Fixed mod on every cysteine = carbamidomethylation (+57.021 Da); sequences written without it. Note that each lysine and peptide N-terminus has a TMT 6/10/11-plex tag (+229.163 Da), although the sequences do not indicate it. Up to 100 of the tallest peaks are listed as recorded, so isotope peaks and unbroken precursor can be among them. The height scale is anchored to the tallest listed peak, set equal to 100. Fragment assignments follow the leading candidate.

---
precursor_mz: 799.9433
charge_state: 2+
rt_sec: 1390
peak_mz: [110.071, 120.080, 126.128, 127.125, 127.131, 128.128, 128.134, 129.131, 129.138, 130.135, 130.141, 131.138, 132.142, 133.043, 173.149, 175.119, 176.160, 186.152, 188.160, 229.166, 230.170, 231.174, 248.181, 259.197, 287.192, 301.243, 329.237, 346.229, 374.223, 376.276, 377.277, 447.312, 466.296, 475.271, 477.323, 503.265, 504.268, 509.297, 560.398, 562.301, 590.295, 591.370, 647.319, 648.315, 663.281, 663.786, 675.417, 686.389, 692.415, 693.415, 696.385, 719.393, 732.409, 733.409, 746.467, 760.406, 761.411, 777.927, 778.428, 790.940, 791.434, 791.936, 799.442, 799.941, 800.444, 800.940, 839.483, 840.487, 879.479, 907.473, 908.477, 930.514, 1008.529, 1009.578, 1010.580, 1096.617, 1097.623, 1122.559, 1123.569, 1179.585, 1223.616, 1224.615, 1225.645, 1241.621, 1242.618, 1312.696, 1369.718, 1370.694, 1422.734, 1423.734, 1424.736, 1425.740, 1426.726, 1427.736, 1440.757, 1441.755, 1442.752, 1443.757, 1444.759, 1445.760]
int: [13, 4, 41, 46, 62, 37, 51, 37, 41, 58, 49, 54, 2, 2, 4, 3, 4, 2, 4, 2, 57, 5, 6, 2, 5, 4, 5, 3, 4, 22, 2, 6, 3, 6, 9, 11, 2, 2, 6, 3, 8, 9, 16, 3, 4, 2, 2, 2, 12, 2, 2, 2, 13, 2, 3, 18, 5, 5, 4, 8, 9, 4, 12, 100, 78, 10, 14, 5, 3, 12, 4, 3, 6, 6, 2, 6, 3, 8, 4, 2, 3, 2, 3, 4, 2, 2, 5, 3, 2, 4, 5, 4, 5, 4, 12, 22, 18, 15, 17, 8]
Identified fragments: 376.276 y1, 477.323 y2, 591.370 y3, 692.415 y4, 839.483 y5, 1009.578 y7, 1096.617 y8, 1312.696 y10, 287.192 b1, 374.223 b2, 503.265 b3, 590.295 b4, 647.319 b5, 760.406 b6, 907.473 b7, 1008.529 b8, 1122.559 b9, 1223.616 b10, 259.197 a1, 346.229 a2, 475.271 a3, 562.301 a4, 732.409 a6, 879.479 a7, 790.940 precursor-18(2+), 791.434 precursor-17(2+), 799.941 precursor(2+), 120.080 Imm-F, 230.170 intact tag, 126.128 tag reporter, 127.125 tag reporter, 127.131 tag reporter, 128.128 tag reporter, 128.134 tag reporter, 129.131 tag reporter, 129.138 tag reporter, 130.135 tag reporter, 130.141 tag reporter, 131.138 tag reporter, 132.142 tag reporter isotope, 231.174 intact tag isotope, 377.277 y1 isotope, 504.268 b3 isotope, 693.415 y4 isotope, 733.409 a6 isotope, 761.411 b6 isotope, 791.936 precursor-17(2+) isotope, 800.444 precursor(2+) isotope, 800.940 precursor(2+) 2nd isotope, 840.487 y5 isotope, 908.477 b7 isotope, 1010.580 y7 isotope, 1097.623 y8 isotope, 1123.569 b9 isotope, 1224.615 b10 isotope
Peptide call: GSESGIFTNTK
Assignment confidence: high, 99%
Modified residues: only the fixed ones
Formula: C64[13C]8H117N15[15N]2O23
Precursor mass error: +0.2 ppm
Matched intensity: 80%
Backbone bonds with an ion: 10 of 10
Source protein: Fibrinogen alpha chain (FGA, P02671)
Location: 548-558
Observed mass: 1597.872 Da

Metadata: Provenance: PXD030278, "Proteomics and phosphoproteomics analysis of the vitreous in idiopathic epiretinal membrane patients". The sample was taken from Homo sapiens. The sample: material: vitreous humor. Protease: trypsin. Fragmentation: HCD; instrument: Orbitrap Exploris 480.